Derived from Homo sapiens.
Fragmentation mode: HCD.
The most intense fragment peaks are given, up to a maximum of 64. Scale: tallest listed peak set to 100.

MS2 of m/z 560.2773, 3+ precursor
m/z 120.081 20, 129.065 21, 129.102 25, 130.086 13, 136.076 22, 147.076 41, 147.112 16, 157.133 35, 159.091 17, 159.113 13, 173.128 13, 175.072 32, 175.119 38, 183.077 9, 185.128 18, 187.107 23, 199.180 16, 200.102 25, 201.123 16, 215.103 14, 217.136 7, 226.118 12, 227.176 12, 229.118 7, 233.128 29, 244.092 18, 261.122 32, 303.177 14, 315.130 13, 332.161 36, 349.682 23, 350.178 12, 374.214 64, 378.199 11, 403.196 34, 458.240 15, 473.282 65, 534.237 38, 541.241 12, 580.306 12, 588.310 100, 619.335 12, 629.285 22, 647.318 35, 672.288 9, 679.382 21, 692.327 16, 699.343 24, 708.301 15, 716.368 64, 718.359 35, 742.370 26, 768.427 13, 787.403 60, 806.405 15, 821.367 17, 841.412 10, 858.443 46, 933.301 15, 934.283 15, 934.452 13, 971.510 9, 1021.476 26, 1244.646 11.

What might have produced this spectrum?
SSPYAAMLAAQDVAQR
Confidence in the match: 0.99

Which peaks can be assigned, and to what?
imm. Y 136.08 | a2 147.08 | LA-CO internal 157.13 | b2 175.07 | y1 175.12 | LA internal 185.13 | DV-CO internal 187.11 | AQ internal 200.10 | DV internal 215.10 | PY-CO internal 233.13 | QD internal 244.09 | PY internal 261.12 | y2 303.18 | AQD internal 315.13 | PYA internal 332.16 | y6-H2O(2+) 349.68 | y6-NH3(2+) 350.18 | y3 374.21 | PYAA internal 403.20 | y4 473.28 | PYAAM internal 534.24 | y5 588.31 | PYAAML internal 647.32 | y6-NH3 699.34 | b7 708.30 | y6 716.37 | y7 787.40 | y8-NH3 841.41 | y8 858.44 | y12 1244.65

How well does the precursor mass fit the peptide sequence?
Calc. m/z 560.2788, error -2.6 ppm.